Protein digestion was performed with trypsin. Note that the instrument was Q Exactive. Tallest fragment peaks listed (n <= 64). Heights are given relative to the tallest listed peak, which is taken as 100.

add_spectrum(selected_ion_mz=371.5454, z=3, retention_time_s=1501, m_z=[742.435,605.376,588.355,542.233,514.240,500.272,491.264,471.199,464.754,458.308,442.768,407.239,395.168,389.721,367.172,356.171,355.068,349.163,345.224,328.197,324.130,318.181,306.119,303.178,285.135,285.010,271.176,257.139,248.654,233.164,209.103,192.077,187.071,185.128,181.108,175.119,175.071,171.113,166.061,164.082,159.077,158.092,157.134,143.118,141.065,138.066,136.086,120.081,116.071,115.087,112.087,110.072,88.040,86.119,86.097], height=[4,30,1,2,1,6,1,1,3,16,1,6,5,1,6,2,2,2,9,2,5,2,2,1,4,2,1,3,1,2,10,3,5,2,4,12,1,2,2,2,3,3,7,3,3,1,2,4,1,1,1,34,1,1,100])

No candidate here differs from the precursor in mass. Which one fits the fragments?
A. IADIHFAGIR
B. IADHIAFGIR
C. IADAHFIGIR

Answer: C
Matches (b and y ions) = 6 for A, 6 for B and 9 for C.

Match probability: 99%
Assigned peaks: {"imm(L/I)": 86.097, "imm(D)": 88.040, "imm(H)": 110.072, "imm(R-NH3)": 112.087, "imm(F)": 120.081, "int. IG-CO": 143.118, "a2": 157.134, "y1-NH3": 158.092, "int. AD-CO": 159.077, "int. IG": 171.113, "y1": 175.119, "int. AH-CO": 181.108, "b2": 185.128, "int. AD": 187.071, "int. AH": 209.103, "int. HF-CO": 257.139, "y2-NH3": 271.176, "int. HF": 285.135, "int. FIG": 318.181, "int. DAH": 324.130, "y3-NH3": 328.197, "y3": 345.224, "int. AHF": 356.171, "int. ADAH": 395.168, "y7++": 407.239, "y4": 458.308, "y8++": 464.754, "int. DAHF": 471.199, "y9-H2O++": 491.264, "y9++": 500.272, "y5-NH3": 588.355, "y5": 605.376, "y6": 742.435}